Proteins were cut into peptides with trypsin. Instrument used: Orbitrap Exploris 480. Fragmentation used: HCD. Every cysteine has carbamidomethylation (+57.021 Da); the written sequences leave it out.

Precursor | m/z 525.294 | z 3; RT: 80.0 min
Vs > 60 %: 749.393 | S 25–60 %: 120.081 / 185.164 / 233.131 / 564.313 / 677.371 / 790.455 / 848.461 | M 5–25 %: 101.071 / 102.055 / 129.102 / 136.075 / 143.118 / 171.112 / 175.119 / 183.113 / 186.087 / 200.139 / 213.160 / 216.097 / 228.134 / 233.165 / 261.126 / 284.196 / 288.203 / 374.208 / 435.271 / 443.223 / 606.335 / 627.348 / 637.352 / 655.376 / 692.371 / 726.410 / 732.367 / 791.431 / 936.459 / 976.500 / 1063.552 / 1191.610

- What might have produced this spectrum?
  VAIVGASGAVGQEFLR (0.99)

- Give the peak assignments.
  101.07 = imm. Q, 102.06 = imm. E, 120.08 = imm. F, 143.12 = a2, 171.11 = b2, 175.12 = y1, 185.16 = int(IV-CO), 186.09 = int(GQ), 213.16 = int(IV), 216.10 = int(GAS), 228.13 = int(VGA), 284.20 = b3, 288.20 = y2, 435.27 = y3, 564.31 = y4, 655.38 = b8, 692.37 = y5, 726.41 = b9, 732.37 = y6-NH3, 749.39 = y6, 848.46 = y7, 1063.55 = y10, 1191.61 = y12